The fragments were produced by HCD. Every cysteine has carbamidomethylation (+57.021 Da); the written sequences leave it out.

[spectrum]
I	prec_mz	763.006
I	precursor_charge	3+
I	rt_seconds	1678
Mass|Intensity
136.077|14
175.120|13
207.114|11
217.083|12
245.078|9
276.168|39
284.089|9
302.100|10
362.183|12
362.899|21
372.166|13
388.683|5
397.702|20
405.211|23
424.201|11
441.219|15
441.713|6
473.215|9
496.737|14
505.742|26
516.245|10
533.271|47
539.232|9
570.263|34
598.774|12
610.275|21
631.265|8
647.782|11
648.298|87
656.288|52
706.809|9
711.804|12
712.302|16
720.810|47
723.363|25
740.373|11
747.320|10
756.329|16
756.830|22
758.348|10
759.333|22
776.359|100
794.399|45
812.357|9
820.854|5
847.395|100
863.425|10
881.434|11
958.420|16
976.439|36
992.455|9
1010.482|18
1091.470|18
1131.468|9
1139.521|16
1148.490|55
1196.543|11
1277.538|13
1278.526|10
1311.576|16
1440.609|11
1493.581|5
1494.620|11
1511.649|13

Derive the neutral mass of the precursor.
Subtract 1.00728 from the m/z and multiply the result by 3: 2285.996 Da.

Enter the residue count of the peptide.
It has 20 residues.

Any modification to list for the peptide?
No modifications to list.

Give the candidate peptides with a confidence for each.
1) YAHTHLASEEGDEAQDQETR [99%]

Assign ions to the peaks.
776.359: y6, 847.395: y7, 648.298: y5, 1148.490: y10, 656.288: b12²⁺, 720.810: b13²⁺, 533.271: y4, 794.399: b7, 276.168: y2, 976.439: y8, 570.263: b10²⁺, 505.742: b9²⁺, 723.363: b6, 405.211: y3, 756.830: b14²⁺ 13C, 759.333: y6-NH3, 610.275: b5, 397.702: b7²⁺, 1010.482: b9, 1091.470: y9, 1139.521: b10, 756.329: b14²⁺, 712.302: b13-H2O²⁺ 13C, 958.420: y17²⁺, 1311.576: b12, 441.219: b8²⁺, 136.077: Y immonium, 496.737: b9-H2O²⁺, 175.120: y1, 1277.538: y11, 1511.649: b14, 372.166: b3, 711.804: b13-H2O²⁺, 362.183: b6²⁺, 598.774: b11²⁺, 217.083: internal-SE, 424.201: y7²⁺, 881.434: b8, 207.114: a2, 1440.609: b13, 1196.543: b11, 863.425: b8-H2O, 747.320: b14-H2O²⁺, 516.245: y4-NH3, 302.100: internal-EGD, 758.348: y6-H2O, 992.455: b9-H2O, 245.078: internal-DE, 284.089: internal-EGD-H2O, 473.215: b4, 1131.468: y10-NH3, 631.265: y5-NH3, 388.683: y6²⁺

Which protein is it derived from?
Zinc finger protein DPF3 (DPF3, Q92784), residues 217 to 236.

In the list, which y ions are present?
y1, y2, y3, y4, y5, y6, y7, y8, y9, y10, y11 and y17.